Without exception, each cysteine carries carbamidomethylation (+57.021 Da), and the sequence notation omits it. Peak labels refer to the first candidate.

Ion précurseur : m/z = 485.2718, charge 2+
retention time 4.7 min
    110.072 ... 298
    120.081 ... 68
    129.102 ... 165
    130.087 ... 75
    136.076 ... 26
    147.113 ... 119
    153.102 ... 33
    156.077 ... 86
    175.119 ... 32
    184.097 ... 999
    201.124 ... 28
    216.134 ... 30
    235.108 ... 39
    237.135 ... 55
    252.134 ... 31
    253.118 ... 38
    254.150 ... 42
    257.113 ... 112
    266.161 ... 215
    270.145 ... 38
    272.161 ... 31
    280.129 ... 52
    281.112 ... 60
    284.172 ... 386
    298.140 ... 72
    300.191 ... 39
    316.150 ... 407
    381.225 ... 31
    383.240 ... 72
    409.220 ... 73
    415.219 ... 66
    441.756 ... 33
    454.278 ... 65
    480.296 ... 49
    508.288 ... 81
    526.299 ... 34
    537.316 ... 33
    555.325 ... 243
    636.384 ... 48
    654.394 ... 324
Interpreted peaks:
- immonium H, 110.072
- y1-H2O, 129.102
- y1-NH3, 130.087
- y1, 147.113
- int(VT), 201.124
- int(VH), 237.135
- int(VTA-H2O), 254.150
- y2-H2O, 266.161
- int(VTA), 272.161
- y2, 284.172
- b2-H2O, 298.140
- b2, 316.150
- y3, 383.240
- int(TAVH), 409.220
- b3, 415.219
- y7++, 441.756
- y4, 454.278
- y5-H2O, 537.316
- y5, 555.325
- y6-H2O, 636.384
- y6, 654.394
Candidate: SK[Succinyl]VTAVHK
Estimated confidence: almost certain, 99%
Elemental formula: C42H72N12O14 | Monoisotopic mass: 968.5291 Da | Precursor error: -0.0 ppm | Explained intensity: 60% | Cleavages seen: 7 of 7 | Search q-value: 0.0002 | Protein: Isocitrate dehydrogenase [NAD] subunit, mitochondrial (Idh3b, Q91VA7) | Protein positions: 210-217

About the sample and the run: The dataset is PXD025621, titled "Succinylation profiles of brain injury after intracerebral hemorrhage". Sample origin: Mus musculus. Conditions of this sample: strain: C57BL/6; material: brain tissue; treatment: sham (saline injection); time: 3 days after surgery; extract: succinyllysine-enriched peptides. Enzyme: trypsin. Acquisition details: instrument Q Exactive HF, fragmentation HCD.